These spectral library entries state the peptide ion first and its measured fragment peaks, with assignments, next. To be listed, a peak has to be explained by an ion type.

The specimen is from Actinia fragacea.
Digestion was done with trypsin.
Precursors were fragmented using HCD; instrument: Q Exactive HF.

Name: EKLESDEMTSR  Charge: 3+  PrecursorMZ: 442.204
pico 102.055 intens. 34 = a1+
pico 104.053 intens. 35 = M immonium
pico 158.092 intens. 6 = y1-NH3+
pico 175.118 intens. 20 = y1+
pico 185.054 intens. 5 = int SD-H2O
pico 189.086 intens. 4 = int TS
pico 203.065 intens. 8 = int SD
pico 215.138 intens. 4 = int LE-CO
pico 217.080 intens. 7 = int ES
pico 240.133 intens. 19 = b2-H2O+
pico 243.132 intens. 8 = int LE
pico 245.076 intens. 6 = int DE
pico 245.123 intens. 5 = y2-NH3+
pico 258.144 intens. 4 = b2+
pico 262.150 intens. 26 = y2+
pico 345.186 intens. 6 = y3-H2O+
pico 346.170 intens. 5 = y3-NH3+
pico 353.216 intens. 14 = b3-H2O+
pico 363.196 intens. 100 = y3+
pico 371.227 intens. 6 = b3+
pico 445.190 intens. 4 = int LESD
pico 476.225 intens. 8 = y4-H2O+
pico 482.259 intens. 12 = b4-H2O+
pico 494.236 intens. 55 = y4+
pico 569.289 intens. 6 = b5-H2O+
pico 605.268 intens. 13 = y5-H2O+
pico 623.277 intens. 17 = y5+
pico 684.315 intens. 13 = b6-H2O+
pico 702.327 intens. 7 = b6+
pico 738.302 intens. 4 = y6+
pico 813.354 intens. 6 = b7-H2O+
pico 831.366 intens. 4 = b7+
ID confidence: confident, 99%

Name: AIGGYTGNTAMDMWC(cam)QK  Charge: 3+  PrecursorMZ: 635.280
pico 101.071 intens. 8 = Q immonium
pico 104.053 intens. 32 = M immonium
pico 129.103 intens. 38 = y1-H2O+
pico 130.087 intens. 12 = y1-NH3+
pico 136.076 intens. 48 = Y immonium
pico 143.118 intens. 16 = int IG-CO
pico 147.113 intens. 24 = y1+
pico 155.082 intens. 8 = int TA-H2O
pico 157.134 intens. 100 = a2+
pico 159.092 intens. 36 = W immonium
pico 171.113 intens. 17 = int IG
pico 173.092 intens. 15 = int TA
pico 185.129 intens. 34 = b2+
pico 219.080 intens. 8 = int MD-CO
pico 228.135 intens. 8 = int IGG
pico 242.150 intens. 8 = b3+
pico 247.075 intens. 13 = int MD
pico 258.146 intens. 16 = y2-NH3+
pico 275.171 intens. 10 = y2+
pico 418.174 intens. 8 = y3-NH3+
pico 435.202 intens. 39 = y3+
pico 621.281 intens. 31 = y4+
pico 752.322 intens. 25 = y5+
pico 817.382 intens. 11 = b9-H2O+
pico 867.344 intens. 31 = y6+
pico 998.390 intens. 39 = y7+
pico 1069.421 intens. 12 = y8+
ID confidence: confident, 99%